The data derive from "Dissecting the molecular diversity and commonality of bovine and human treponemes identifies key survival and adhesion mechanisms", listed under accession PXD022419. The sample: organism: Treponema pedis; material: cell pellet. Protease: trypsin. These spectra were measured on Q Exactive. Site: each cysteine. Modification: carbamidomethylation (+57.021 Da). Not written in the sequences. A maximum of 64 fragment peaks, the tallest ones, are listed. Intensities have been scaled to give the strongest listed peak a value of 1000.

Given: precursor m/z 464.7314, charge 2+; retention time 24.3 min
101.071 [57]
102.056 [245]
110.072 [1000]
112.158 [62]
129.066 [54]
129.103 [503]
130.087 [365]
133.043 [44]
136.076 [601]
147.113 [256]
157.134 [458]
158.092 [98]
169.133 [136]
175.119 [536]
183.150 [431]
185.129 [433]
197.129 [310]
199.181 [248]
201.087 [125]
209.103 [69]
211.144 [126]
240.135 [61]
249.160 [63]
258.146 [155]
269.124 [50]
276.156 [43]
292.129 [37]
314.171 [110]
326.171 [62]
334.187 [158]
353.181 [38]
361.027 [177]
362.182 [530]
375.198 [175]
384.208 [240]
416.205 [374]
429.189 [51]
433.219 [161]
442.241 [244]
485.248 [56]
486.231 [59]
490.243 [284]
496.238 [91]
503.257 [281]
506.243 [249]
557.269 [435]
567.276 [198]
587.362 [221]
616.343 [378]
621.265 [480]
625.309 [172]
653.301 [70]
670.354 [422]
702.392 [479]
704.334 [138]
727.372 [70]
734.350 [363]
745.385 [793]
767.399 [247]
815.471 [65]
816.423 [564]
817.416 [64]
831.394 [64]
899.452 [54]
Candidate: (-17.03)-QIHAGYEK
Chance of being right: 0.99
Formula: C42H61N11O13; Calculated mass: 927.4450 Da; Precursor error: +3.5 ppm; Share of listed intensity explained: 36%; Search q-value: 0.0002; Protein match: L-methionine gamma-lyase (megL, S5ZP67); Protein positions: 19-26; Order not fixed by the main ion series: none
Fragment ions: 101.071 [immonium Q]; 102.056 [immonium E]; 110.072 [immonium H]; 129.103 [y1-H2O+]; 130.087 [y1-NH3+]; 136.076 [immonium Y]; 147.113 [y1+]; 197.129 [a2+]; 258.146 [y2-H2O+]; 276.156 [y2+]; 292.129 [internal AGY]; 334.187 [a3+]; 362.182 [b3+]; 429.189 [internal HAGY]; 433.219 [b4+]; 490.243 [b5+]; 496.238 [y4+]; 567.276 [y5+]; 625.309 [a6+]; 653.301 [b6+]; 704.334 [y6+]; 817.416 [y7+]
Likely also present: LAEIQAER/2 at m/z 465.26, with 175.119 [y1+]; 185.129 [b2+]; 314.171 [b3+]; 375.198 [y3+]; 503.257 [y4+]; 616.343 [y5+]; 745.385 [y6+]; 816.423 [y7+]